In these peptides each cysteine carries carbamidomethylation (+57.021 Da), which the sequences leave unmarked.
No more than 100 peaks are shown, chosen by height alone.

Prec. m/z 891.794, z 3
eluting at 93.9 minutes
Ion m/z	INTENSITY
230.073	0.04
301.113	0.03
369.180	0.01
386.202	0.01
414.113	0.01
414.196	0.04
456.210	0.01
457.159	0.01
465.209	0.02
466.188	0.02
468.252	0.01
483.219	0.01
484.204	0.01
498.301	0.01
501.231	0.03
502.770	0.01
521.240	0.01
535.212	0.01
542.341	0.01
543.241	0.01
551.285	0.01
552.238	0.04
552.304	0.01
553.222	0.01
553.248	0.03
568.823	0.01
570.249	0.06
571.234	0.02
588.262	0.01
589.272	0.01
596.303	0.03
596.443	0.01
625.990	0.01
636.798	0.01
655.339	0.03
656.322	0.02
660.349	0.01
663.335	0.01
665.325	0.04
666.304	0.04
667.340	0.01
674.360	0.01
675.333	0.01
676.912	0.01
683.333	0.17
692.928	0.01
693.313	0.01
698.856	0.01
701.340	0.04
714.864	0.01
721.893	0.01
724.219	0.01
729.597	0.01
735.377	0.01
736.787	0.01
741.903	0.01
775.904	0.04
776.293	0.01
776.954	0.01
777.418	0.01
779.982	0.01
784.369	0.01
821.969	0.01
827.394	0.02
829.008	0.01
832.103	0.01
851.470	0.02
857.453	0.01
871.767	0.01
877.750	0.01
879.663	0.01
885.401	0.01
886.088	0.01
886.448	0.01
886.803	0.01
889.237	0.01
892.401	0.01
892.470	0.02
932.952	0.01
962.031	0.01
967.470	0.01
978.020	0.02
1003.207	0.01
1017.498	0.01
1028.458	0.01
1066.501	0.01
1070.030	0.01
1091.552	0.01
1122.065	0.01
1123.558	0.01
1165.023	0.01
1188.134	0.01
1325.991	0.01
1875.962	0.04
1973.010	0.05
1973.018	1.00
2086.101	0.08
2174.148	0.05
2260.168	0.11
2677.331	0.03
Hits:
  DNALSSIPPDIPDTLHQLWLTGNR (very likely)
Modified residues: none
Monoisotopic mass: 2672.3558 Da
Explained intensity: 62%
Cleavages seen: 8 of 23
Precursor neutral mass: 2672.360 Da
Fragment matches: 775.904 = y(13)^2; 1875.962 = y(16); 1973.018 = y(17); 2086.101 = y(18); 2260.168 = y(20); 230.073 = b(2); 301.113 = b(3); 414.196 = b(4); 501.231 = b(5); 588.262 = b(6); 701.340 = b(7); 1123.558 = b(11); 1122.065 = y(20)-17^2; 483.219 = b(5)-18; 484.204 = b(5)-17; 570.249 = b(6)-18; 571.234 = b(6)-17; 683.333 = b(7)-18; 386.202 = a(4)

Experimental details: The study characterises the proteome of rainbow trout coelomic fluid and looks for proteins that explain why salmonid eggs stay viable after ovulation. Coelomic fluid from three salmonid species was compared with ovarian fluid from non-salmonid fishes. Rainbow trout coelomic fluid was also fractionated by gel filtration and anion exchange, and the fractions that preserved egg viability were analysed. Cleavage enzyme: trypsin. Instrument used: timsTOF Pro.